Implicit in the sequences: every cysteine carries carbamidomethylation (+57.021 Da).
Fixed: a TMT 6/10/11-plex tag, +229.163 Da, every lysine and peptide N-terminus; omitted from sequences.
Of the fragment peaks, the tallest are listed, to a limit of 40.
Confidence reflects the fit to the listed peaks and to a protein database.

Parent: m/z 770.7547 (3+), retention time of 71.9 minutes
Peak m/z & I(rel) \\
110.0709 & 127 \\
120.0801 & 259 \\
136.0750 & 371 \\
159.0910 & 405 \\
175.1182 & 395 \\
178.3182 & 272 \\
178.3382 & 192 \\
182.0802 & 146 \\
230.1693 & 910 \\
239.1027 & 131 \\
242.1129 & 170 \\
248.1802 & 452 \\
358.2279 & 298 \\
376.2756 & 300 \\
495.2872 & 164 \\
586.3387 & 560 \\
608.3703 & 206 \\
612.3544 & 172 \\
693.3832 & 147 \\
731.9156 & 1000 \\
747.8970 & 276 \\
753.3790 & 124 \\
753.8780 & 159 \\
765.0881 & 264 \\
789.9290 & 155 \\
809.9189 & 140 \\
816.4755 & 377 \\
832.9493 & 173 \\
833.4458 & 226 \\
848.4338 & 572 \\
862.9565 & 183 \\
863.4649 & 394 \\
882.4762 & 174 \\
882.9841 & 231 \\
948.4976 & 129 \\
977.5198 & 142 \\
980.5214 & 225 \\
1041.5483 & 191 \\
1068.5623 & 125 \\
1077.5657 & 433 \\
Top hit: QLDFN(deam)SSKDVAVMQLR (prob. 80%); something else (prob. 20%)
Precursor neutral mass: 2309.242 Da
Fragment matches: imm(F) at 120.0801, y1 at 175.1182, cleaved tag at 230.1693, b1 at 358.2279, b3 at 586.3387, y11 2+ at 731.9156, b9 2+ at 747.8970, prec-NH3 3+ at 765.0881, y7 at 816.4755, b11 2+ at 832.9493, b11 2+ isotope at 833.4458, b5 at 848.4338, y13 2+ at 862.9565, b12 2+ at 882.4762, b12 2+ isotope at 882.9841, b15 2+ at 1068.5623

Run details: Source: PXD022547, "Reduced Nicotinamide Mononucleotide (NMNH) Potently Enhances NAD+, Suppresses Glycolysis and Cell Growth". Origin (species): Homo sapiens. Experimental condition: material: cultured cells. Proteins were proteolysed with trypsin. Spectra were acquired by HCD fragmentation; the instrument was Orbitrap Fusion Lumos.